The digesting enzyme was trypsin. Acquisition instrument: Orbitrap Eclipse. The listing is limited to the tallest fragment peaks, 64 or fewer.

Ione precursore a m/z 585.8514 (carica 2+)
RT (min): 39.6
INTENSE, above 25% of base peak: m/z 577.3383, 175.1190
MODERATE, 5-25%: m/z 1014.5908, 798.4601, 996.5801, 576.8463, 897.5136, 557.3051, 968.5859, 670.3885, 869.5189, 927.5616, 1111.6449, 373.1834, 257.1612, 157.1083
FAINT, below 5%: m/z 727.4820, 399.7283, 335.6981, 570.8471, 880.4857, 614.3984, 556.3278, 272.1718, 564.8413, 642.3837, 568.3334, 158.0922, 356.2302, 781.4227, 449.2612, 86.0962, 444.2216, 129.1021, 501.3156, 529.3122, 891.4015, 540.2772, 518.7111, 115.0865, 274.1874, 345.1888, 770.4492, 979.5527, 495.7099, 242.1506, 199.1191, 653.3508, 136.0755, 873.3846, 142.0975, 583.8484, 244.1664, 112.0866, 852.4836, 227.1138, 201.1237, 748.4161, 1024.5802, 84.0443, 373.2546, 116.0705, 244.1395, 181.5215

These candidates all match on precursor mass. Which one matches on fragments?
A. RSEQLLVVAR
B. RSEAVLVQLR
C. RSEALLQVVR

Option: C; peptide: RSEALLQVVR.

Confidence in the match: 99%
Peak identities:
- immonium E-H2O, 84.0443
- immonium L/I, 86.0962
- immonium R-NH3, 112.0866
- y1-H2O, 157.1083
- y1-NH3, 158.0922
- y1, 175.1190
- b2-NH3, 227.1138
- int. LQ, 242.1506
- b2, 244.1395
- y2-NH3, 257.1612
- y2, 274.1874
- b6++, 335.6981
- a3, 345.1888
- y3-NH3, 356.2302
- b3, 373.1834
- y3, 373.2546
- b7++, 399.7283
- b4, 444.2216
- b8++, 449.2612
- y4, 501.3156
- a5, 529.3122
- b5-NH3, 540.2772
- b5, 557.3051
- prec-H2O++, 576.8463
- prec-NH3++, 577.3383
- y5, 614.3984
- b6, 670.3885
- y6, 727.4820
- b7-NH3, 781.4227
- a8, 869.5189
- b8-NH3, 880.4857
- b8, 897.5136
- y8, 927.5616
- a9, 968.5859
- b9-NH3, 979.5527
- b9, 996.5801
- y9, 1014.5908